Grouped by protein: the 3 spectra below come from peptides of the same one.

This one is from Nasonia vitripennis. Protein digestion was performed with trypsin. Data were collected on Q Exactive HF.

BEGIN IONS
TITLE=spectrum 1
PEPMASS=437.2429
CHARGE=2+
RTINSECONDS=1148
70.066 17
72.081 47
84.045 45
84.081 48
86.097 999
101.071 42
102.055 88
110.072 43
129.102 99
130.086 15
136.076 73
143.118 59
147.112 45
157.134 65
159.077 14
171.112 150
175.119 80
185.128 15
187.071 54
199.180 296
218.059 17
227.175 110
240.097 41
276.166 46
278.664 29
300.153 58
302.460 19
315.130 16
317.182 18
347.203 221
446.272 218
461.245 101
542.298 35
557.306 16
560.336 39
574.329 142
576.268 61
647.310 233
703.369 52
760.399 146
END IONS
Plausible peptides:
1. LGEQVATR: high
Marked peaks: 175.119 is y1 | 276.166 is y2 | 347.203 is y3 | 446.272 is y4 | 574.329 is y5 | 703.369 is y6 | 760.399 is y7 | 171.112 is b2 | 300.153 is b3 | 557.306 is y5-NH3 | 278.664 is y5-H2O(2+) | 143.118 is a2 | 159.077 is internal-GE-CO | 187.071 is internal-GE | 315.130 is internal-GEQ | 72.081 is imm V | 84.045 is imm E-H2O | 86.097 is imm L/I | 101.071 is imm Q | 102.055 is imm E

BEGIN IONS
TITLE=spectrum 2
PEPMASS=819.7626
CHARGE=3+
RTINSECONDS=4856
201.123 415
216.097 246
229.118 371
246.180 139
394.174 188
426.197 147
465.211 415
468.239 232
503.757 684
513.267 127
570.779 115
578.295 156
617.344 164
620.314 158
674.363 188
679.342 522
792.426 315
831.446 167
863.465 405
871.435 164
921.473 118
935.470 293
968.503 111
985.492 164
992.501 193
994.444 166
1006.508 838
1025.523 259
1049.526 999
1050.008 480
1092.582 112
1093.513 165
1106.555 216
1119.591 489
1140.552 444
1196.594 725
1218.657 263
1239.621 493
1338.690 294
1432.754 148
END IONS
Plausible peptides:
1. RLEAFGFNALVVDGHDVEELVK: high
Marked peaks: 246.180 is y2 | 831.446 is y7 | 968.503 is y8 | 1025.523 is y9 | 513.267 is y9(2+) | 1140.552 is y10 | 570.779 is y10(2+) | 1239.621 is y11 | 620.314 is y11(2+) | 1338.690 is y12 | 617.344 is b5 | 674.363 is b6 | 935.470 is b8 | 468.239 is b8(2+) | 1006.508 is b9 | 503.757 is b9(2+) | 1119.591 is b10 | 1218.657 is b11 | 1432.754 is b13 | 871.435 is b16(2+) | 985.492 is b18(2+) | 1050.008 is b19(2+) | 1106.555 is b20(2+) | 201.123 is internal-VE-CO | 229.118 is internal-VE

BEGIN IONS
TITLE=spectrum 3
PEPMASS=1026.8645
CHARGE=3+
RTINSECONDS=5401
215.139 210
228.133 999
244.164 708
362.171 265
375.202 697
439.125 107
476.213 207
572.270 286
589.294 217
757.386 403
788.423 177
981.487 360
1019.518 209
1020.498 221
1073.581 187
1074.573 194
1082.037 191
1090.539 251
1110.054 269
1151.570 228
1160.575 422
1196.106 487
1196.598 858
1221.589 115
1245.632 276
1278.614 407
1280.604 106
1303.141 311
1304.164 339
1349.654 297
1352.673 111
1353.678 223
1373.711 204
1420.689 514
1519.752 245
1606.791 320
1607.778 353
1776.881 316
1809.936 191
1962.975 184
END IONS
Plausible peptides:
1. LNFVDVATGSLGQGLSVAAGMAYVGKYFDK: fairly high
Marked peaks: 572.270 is y4 | 757.386 is y6 | 1019.518 is y8 | 1090.539 is y9 | 1221.589 is y10 | 1278.614 is y11 | 1349.654 is y12 | 1420.689 is y13 | 1519.752 is y14 | 1606.791 is y15 | 1776.881 is y17 | 981.487 is y19(2+) | 1110.054 is y22(2+) | 1160.575 is y23(2+) | 1196.106 is y24(2+) | 1245.632 is y25(2+) | 1303.141 is y26(2+) | 1352.673 is y27(2+) | 228.133 is b2 | 375.202 is b3 | 589.294 is b5 | 1151.570 is y23-H2O(2+) | 362.171 is internal-FVD | 476.213 is internal-NFVD | 1196.598 is y24(2+) iso1

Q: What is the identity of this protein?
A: transketolase (100115215, A0A7M7G1J0).

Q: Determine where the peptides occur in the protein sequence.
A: LNFVDVATGSLGQGLSVAAGMAYVGKYFDK (115-144), RLEAFGFNALVVDGHDVEELVK (205-226), LGEQVATR (316-323).

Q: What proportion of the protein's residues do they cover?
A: Of 627 residues, they cover 60 (10%).